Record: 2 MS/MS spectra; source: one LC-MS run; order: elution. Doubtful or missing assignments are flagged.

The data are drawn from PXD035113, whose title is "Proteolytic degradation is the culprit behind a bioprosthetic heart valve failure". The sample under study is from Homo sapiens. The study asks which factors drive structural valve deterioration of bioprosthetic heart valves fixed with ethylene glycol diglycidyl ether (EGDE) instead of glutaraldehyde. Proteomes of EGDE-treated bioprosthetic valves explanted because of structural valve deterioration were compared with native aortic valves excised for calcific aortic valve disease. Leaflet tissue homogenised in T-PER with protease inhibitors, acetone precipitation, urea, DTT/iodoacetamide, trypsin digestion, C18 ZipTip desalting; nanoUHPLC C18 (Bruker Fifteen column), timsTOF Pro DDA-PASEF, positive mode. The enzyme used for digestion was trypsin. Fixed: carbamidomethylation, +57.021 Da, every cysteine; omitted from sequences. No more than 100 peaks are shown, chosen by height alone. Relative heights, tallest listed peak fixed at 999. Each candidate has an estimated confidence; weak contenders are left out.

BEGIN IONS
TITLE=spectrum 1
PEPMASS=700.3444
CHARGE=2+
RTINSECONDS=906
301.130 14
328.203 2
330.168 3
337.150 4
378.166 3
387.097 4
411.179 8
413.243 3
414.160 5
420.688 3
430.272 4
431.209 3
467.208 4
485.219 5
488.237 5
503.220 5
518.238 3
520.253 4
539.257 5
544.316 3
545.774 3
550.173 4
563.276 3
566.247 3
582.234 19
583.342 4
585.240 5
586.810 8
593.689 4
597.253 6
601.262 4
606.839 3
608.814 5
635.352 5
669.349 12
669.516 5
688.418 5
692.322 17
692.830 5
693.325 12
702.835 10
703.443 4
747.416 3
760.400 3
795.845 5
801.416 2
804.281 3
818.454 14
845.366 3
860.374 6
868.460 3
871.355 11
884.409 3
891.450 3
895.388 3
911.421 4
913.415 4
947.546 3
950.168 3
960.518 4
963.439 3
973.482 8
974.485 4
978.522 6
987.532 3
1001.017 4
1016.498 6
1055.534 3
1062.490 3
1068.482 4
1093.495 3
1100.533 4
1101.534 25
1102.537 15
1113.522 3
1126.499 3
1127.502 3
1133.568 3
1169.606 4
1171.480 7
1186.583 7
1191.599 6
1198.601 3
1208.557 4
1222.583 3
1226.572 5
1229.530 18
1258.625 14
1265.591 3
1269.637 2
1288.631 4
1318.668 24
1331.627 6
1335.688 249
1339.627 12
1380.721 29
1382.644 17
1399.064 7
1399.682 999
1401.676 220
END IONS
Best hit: RYM[Oxidation]DGMTVGVVR (toss-up)
Observed mass: 1398.674 Da
Fragment annotation:
  413.24 y4-NH3
  430.27 y4
  467.21 b3
  518.24 b4-CH4SO
  582.23 b4
  801.42 y8-NH3
  818.45 y8
  871.36 b7
  963.44 b9-CH4SO
  1062.49 y10-H2O
  1126.50 b10
  1127.50 b10 isotope
  1208.56 b11-NH3
  1226.57 y11-NH3
  1399.68 prec

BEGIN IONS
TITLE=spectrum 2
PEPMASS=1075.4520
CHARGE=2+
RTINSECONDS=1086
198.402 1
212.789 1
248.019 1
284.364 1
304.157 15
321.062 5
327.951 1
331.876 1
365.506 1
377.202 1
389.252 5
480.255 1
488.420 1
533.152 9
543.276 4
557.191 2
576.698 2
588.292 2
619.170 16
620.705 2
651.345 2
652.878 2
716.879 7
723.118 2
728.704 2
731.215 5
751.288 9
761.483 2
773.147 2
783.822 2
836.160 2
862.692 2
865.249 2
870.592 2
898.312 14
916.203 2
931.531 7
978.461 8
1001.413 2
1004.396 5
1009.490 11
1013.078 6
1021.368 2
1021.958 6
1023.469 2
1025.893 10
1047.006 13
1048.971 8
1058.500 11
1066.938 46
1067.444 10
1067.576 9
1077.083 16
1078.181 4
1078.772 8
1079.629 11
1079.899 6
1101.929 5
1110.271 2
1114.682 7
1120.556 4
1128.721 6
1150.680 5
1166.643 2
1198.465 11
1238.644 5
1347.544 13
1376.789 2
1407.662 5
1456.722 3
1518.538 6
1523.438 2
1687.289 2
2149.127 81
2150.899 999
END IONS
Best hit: CCPDYESFCAEVKDNKK (toss-up)
Observed mass: 2148.889 Da
Fragment annotation:
  389.25 y3
  533.15 b4
  931.53 y8
  1066.94 prec-NH3++
  1067.44 prec-NH3++ isotope
  1238.64 y10
  1518.54 b12